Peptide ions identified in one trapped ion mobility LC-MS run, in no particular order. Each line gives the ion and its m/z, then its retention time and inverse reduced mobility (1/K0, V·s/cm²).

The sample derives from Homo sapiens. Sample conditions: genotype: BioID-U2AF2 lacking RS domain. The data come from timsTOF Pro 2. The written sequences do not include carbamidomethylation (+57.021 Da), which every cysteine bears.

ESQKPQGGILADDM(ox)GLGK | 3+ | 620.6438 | 47.9 min | 0.925
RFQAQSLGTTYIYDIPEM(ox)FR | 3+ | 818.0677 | 83.0 min | 0.946
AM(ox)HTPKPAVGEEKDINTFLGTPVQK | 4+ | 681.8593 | 56.6 min | 0.989
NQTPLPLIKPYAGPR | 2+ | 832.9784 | 62.4 min | 1.118
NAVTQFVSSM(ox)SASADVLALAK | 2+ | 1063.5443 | 86.7 min | 1.235
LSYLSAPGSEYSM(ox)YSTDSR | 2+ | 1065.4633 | 63.7 min | 1.222
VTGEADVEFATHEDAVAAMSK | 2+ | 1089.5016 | 62.6 min | 1.307
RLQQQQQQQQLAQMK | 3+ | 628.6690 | 32.1 min | 0.890
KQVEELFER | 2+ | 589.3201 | 44.3 min | 0.938
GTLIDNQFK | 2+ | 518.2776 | 52.2 min | 0.871
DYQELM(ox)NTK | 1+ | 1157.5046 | 37.0 min | 1.420
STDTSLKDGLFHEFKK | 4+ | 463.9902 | 54.9 min | 0.817
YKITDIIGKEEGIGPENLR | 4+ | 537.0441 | 72.8 min | 0.862
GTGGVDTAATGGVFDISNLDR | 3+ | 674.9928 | 79.1 min | 0.940
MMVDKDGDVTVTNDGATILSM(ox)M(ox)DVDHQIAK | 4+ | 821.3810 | 68.2 min | 1.079
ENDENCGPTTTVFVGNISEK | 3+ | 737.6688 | 64.4 min | 0.999
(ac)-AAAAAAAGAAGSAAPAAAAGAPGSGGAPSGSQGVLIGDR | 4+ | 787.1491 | 76.9 min | 1.121
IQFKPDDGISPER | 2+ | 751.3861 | 51.2 min | 1.032
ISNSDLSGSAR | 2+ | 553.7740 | 32.4 min | 0.891
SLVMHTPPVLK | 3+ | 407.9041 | 55.8 min | 0.787
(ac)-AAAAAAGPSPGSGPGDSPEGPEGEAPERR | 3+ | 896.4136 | 50.8 min | 1.019
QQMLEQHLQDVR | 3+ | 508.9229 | 46.5 min | 0.862
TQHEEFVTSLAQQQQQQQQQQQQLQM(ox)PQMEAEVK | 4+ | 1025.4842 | 64.0 min | 0.968
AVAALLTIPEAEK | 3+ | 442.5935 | 73.2 min | 0.790
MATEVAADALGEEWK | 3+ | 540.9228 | 71.5 min | 0.891
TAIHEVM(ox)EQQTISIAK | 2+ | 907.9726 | 49.5 min | 1.139
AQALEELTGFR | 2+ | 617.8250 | 68.1 min | 0.931
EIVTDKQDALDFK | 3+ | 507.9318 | 54.9 min | 0.832
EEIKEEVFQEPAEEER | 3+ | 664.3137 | 54.2 min | 0.903
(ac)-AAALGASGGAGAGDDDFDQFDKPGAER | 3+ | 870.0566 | 72.2 min | 1.079
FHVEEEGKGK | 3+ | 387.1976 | 29.8 min | 0.737
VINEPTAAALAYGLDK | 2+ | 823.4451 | 73.1 min | 1.083
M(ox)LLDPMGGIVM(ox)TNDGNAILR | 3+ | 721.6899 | 86.7 min | 0.983
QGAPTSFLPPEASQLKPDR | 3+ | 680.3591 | 66.6 min | 0.964
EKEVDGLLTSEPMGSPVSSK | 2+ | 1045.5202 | 62.0 min | 1.201
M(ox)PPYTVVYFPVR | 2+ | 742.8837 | 77.8 min | 1.015
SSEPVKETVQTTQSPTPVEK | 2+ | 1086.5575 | 40.3 min | 1.244
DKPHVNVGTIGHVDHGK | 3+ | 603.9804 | 29.8 min | 0.907
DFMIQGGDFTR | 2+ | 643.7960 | 69.0 min | 0.947
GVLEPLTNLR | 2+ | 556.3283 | 68.5 min | 0.921
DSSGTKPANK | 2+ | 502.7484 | 8.8 min | 0.811
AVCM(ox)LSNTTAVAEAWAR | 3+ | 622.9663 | 69.1 min | 0.951
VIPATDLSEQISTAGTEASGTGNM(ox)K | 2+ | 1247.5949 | 67.5 min | 1.288
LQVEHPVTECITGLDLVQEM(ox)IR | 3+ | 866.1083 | 81.2 min | 1.009
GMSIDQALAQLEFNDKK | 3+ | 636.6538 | 81.7 min | 0.905
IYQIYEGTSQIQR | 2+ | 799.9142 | 57.7 min | 1.070
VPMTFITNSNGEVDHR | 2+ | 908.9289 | 57.2 min | 1.172
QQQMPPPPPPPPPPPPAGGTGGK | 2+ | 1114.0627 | 54.8 min | 1.239
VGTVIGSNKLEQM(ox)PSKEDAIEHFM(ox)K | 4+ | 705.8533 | 53.8 min | 0.980
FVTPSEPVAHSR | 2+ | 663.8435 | 38.7 min | 0.992
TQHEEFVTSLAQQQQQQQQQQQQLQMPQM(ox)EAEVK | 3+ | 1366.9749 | 64.5 min | 1.206
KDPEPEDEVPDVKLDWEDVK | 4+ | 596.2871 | 71.9 min | 0.893
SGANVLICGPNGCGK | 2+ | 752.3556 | 48.7 min | 1.002
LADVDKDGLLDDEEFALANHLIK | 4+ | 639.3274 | 86.2 min | 0.945
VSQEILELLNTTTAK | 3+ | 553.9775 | 83.5 min | 0.852
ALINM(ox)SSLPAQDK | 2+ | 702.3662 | 52.2 min | 1.025
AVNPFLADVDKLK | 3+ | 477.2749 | 71.5 min | 0.836
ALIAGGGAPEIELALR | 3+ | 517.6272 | 82.8 min | 0.833